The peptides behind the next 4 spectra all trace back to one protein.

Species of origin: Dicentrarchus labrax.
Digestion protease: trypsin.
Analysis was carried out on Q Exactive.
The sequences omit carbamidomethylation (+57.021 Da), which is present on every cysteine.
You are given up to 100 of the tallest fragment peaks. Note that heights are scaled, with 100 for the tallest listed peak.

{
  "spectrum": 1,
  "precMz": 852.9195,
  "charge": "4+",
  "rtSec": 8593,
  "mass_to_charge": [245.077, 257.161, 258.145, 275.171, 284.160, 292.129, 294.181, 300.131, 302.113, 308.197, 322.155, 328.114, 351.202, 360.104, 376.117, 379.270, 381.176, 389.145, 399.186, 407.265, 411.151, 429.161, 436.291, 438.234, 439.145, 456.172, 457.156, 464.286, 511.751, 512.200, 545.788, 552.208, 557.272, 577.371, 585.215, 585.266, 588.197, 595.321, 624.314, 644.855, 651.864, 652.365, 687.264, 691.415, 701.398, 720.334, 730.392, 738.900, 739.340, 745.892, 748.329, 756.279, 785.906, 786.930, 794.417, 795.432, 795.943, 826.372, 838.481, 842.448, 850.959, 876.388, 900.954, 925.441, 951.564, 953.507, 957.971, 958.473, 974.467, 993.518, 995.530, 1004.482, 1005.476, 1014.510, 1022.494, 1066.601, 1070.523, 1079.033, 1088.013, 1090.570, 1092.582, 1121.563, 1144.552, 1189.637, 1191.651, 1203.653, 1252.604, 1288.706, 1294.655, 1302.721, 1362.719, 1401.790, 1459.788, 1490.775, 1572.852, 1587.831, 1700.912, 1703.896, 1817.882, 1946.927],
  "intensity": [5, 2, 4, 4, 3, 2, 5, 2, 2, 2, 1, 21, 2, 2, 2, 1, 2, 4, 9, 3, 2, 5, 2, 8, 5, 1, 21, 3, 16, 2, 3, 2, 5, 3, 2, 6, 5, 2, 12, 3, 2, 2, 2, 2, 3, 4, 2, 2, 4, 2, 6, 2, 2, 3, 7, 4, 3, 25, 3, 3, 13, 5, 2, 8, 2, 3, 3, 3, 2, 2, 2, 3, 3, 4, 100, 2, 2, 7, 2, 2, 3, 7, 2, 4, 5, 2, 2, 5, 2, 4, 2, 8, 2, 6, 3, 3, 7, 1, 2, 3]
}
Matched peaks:
- 275.171: y2 +QK
- 438.234: y3 +Y
- 624.314: y4 +W
- 739.340: y5 +D
- 826.372: y6 +S
- 925.441: y7 +V
- 1022.494: y8 +P
- 511.751: y8++
- 1121.563: y9 +V
- 1252.604: y10 +M
- 308.197: b3 +LPP
- 407.265: b4 +V
- 464.286: b5 +G
- 577.371: b6 +L
- 691.415: b7 +N
- 838.481: b8 +F
- 951.564: b9 +I
- 1066.601: b10 +D
- 1203.653: b11 +H
- 1302.721: b12 +V
- 651.864: b12++
- 1401.790: b13 +V
- 701.398: b13++
- 1572.852: b15 +GN
- 786.930: b15++
- 1700.912: b16 +Q
- 850.959: b16++
- 1014.510: b19++ +PDD
- 1079.033: b20++ +E
- 1144.552: b21++ +M
- 257.161: y2-H2O
- 258.145: y2-NH3
- 1004.482: y8-H2O
- 1005.476: y8-NH3
- 842.448: b16-NH3++
- 1070.523: b20-NH3++
- 379.270: a4
- 436.291: a5
- 245.077: int(DE)
- 284.160: int(PVS)
- 292.129: int(YQ)
- 294.181: int(PPV)
- 300.131: int(GNQ)
- 302.113: int(DW)
- 328.114: int(PDD)
- 351.202: int(PPVG)
- 360.104: int(DDE)
- 376.117: int(DEM)
- 389.145: int(SDW)
- 399.186: int(PVSD)
- 456.172: int(QPDD)
- 457.156: int(PDDE)
- 552.208: int(SDWY)
- 585.266: int(PVSDW)
- 588.197: int(PDDEM)
- 687.264: int(PDDEMV)
- 748.329: int(PVSDWY)
- 652.365: b12++ iso1
Possible sequences:
1. LPPVGLNFIDHVVGNQPDDEMVPVSDWYQK, confident

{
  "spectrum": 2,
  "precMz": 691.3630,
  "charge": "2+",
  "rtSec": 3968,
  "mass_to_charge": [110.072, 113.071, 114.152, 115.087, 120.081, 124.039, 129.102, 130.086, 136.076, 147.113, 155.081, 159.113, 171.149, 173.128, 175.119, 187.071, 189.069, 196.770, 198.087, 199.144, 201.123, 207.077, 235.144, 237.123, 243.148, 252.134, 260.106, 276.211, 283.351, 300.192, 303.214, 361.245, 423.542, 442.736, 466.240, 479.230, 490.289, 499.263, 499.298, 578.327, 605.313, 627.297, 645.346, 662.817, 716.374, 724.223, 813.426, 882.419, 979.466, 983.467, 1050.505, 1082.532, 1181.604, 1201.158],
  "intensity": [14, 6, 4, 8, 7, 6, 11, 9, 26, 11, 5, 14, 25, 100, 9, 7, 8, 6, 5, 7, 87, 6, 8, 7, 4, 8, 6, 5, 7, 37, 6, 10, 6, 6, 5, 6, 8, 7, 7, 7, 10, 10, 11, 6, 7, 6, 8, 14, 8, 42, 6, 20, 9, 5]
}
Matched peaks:
- 147.113: y1 +K
- 361.245: y3 +TI
- 490.289: y4 +E
- 605.313: y5 +D
- 882.419: y7 +NY
- 983.467: y8 +T
- 1082.532: y9 +V
- 1181.604: y10 +V
- 201.123: b2 +SI
- 300.192: b3 +V
- 129.102: y1-H2O
- 130.086: y1-NH3
- 173.128: a2
- 171.149: int(VV-CO)
- 199.144: int(VV)
- 136.076: Imm-Y
Possible sequences:
1. SIVVTNYDETIK, confident

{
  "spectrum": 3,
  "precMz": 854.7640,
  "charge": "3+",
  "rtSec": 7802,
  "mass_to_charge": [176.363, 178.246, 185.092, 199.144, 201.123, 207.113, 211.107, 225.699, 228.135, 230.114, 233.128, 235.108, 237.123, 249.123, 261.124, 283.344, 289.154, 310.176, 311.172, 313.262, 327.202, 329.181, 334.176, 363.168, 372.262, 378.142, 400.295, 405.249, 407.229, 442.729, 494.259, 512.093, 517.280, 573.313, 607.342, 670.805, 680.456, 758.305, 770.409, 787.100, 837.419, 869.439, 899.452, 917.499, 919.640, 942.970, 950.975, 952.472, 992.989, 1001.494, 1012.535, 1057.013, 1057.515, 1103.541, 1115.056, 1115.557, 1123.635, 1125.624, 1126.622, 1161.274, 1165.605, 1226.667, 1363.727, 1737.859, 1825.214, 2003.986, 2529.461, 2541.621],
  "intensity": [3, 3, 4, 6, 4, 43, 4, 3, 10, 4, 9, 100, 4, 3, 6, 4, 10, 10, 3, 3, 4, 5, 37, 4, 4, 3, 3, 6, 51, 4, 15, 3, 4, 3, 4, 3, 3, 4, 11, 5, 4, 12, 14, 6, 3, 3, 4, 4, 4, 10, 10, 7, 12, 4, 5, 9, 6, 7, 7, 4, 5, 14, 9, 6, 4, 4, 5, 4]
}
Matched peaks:
- 310.176: y2 +YK
- 407.229: y3 +P
- 494.259: y4 +S
- 607.342: y5 +L
- 770.409: y6 +Y
- 899.452: y7 +E
- 1012.535: y8 +I
- 1125.624: y9 +L
- 1226.667: y10 +T
- 1363.727: y11 +H
- 1737.859: y15
- 869.439: y15++
- 950.975: y16++ +Y
- 1001.494: y17++ +T
- 1115.056: y19++ +VQ
- 235.108: b2 +YA
- 334.176: b3 +V
- 992.989: y17-NH3++
- 1057.013: y18-NH3++
- 207.113: a2
- 185.092: int(SP)
- 199.144: int(VV)
- 201.123: int(LS)
- 228.135: int(VQ)
- 230.114: int(QT)
- 233.128: int(PY-CO)
- 261.124: int(PY)
- 311.172: int(VQT-H2O)
- 327.202: int(VVQ)
- 329.181: int(VQT)
- 1057.515: y18-NH3++ iso1
- 1115.557: y19++ iso1
- 1126.622: y9 iso1
Possible sequences:
1. YAVVQTYGDTTHTLIEYLSPYK, confident

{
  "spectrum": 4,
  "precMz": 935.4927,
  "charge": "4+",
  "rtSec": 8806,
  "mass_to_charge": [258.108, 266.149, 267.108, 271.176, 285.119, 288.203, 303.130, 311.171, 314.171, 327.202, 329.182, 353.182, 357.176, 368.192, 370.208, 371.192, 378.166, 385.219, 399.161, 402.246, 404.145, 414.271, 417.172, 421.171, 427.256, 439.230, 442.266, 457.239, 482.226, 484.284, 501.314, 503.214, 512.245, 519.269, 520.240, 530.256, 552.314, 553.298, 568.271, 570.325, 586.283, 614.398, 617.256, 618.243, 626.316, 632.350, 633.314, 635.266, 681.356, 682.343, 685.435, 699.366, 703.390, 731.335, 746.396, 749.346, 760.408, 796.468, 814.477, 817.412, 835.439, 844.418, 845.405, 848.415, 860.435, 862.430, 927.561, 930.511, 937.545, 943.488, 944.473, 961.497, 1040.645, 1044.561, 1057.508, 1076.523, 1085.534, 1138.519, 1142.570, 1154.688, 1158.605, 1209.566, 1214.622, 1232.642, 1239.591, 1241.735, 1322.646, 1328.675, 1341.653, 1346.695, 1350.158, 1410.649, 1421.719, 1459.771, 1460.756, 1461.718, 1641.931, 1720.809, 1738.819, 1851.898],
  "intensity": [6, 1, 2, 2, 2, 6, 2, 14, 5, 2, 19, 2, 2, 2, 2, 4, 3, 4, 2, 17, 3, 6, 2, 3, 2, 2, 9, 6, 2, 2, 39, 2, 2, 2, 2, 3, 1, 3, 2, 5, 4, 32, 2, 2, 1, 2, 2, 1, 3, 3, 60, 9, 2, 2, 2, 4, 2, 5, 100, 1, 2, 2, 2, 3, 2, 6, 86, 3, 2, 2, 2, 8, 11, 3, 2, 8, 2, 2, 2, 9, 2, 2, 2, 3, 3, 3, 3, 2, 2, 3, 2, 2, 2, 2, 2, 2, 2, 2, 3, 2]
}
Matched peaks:
- 288.203: y2 +LR
- 402.246: y3 +N
- 501.314: y4 +V
- 614.398: y5 +I
- 685.435: y6 +A
- 814.477: y7 +E
- 927.561: y8 +I
- 1040.645: y9 +I
- 1154.688: y10 +N
- 329.182: b3 +ISQ
- 442.266: b4 +I
- 570.325: b5 +Q
- 699.366: b6 +E
- 862.430: b7 +Y
- 961.497: b8 +V
- 1076.523: b9 +D
- 1239.591: b10 +Y
- 1410.649: b12 +NG
- 1720.809: b16
- 1085.534: b20++
- 1350.158: b25++
- 271.176: y2-NH3
- 385.219: y3-NH3
- 484.284: y4-NH3
- 796.468: y7-H2O
- 311.171: b3-H2O
- 552.314: b5-H2O
- 553.298: b5-NH3
- 681.356: b6-H2O
- 682.343: b6-NH3
- 844.418: b7-H2O
- 845.405: b7-NH3
- 943.488: b8-H2O
- 944.473: b8-NH3
- 1341.653: b25-NH3++
- 414.271: a4
- 258.108: int(QE)
- 285.119: int(NTS-H2O)
- 303.130: int(NTS)
- 314.171: int(IEA)
- 327.202: int(IVN)
- 353.182: int(IQE-H2O)
- 370.208: int(QIQ)
- 371.192: int(IQE)
- 378.166: int(YVD)
- 417.172: int(NTSN)
- 421.171: int(QEY)
- 427.256: int(IIEA)
- 457.239: int(SQIQ)
- 519.269: int(PGVQH)
- 520.240: int(QEYV)
- 632.350: int(PGVQHI)
Possible sequences:
1. ISQIQEYVDYNGGPGVQHIALNTSNIIEAIVNLR, confident

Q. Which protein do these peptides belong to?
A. 4-hydroxyphenylpyruvate dioxygenase (hpda, A0A8C4GVK9).

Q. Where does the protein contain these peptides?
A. YAVVQTYGDTTHTLIEYLSPYK (133-154), LPPVGLNFIDHVVGNQPDDEMVPVSDWYQK (174-203), SIVVTNYDETIK (227-238), ISQIQEYVDYNGGPGVQHIALNTSNIIEAIVNLR (250-283).

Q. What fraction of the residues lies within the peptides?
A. Coverage by residue: 98 of 398 (25%).